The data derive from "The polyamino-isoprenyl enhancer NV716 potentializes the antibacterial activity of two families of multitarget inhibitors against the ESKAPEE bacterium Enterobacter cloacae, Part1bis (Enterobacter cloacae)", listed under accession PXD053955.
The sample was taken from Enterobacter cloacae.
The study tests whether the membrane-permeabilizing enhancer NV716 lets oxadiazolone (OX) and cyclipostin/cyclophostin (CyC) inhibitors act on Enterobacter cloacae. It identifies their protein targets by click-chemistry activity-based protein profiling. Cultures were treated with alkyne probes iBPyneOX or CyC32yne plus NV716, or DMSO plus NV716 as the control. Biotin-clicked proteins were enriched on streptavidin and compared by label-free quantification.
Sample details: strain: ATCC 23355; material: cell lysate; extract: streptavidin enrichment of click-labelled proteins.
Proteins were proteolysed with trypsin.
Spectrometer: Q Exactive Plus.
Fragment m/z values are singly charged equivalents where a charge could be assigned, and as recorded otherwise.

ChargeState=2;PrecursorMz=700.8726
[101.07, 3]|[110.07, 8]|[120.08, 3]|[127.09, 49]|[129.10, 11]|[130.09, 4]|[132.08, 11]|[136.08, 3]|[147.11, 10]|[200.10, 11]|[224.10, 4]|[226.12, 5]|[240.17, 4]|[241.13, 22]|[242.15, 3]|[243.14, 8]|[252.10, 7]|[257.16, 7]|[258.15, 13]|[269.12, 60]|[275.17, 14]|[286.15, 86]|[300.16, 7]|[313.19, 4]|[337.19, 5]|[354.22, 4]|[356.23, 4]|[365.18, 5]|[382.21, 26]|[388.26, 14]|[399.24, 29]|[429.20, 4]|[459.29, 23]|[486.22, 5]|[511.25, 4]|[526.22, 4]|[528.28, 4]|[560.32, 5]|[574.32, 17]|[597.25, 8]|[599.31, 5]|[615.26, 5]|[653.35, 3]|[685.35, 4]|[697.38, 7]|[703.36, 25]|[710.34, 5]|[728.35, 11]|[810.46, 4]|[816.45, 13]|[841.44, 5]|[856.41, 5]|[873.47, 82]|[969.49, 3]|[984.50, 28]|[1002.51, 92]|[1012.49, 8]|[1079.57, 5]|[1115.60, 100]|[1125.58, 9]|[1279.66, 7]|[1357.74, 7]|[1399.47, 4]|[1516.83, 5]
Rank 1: NK(carb)LEGLEDALQK
Chance of being right: 0.90
Other possibilities: nothing close
Modified residues: carbamylation on K2; Formula: C59H101N17O22; Theoretical neutral mass: 1399.7307 Da; Explained intensity: 71%; Cleavages seen: 10 of 11; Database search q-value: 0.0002; Order not fixed by the main ion series: N1-K2
Assigned peaks:
  1115.60 y10
  1002.51 y9
  286.15 b2
  873.47 y8
  269.12 b2-NH3
  399.24 b3
  984.50 y9-H2O
  382.21 b3-NH3
  703.36 y6
  459.29 y4
  574.32 y5
  388.26 y3
  275.17 y2
  258.15 y2-NH3
  816.45 y7
  129.10 y1-H2O
  147.11 y1
  257.16 y2-H2O
  300.16 internal LEG
  130.09 y1-NH3
  511.25 b4-NH3
  685.35 y6-H2O
  429.20 internal EGLE
  528.28 b4
  313.19 internal ALQ
  101.07 immonium Q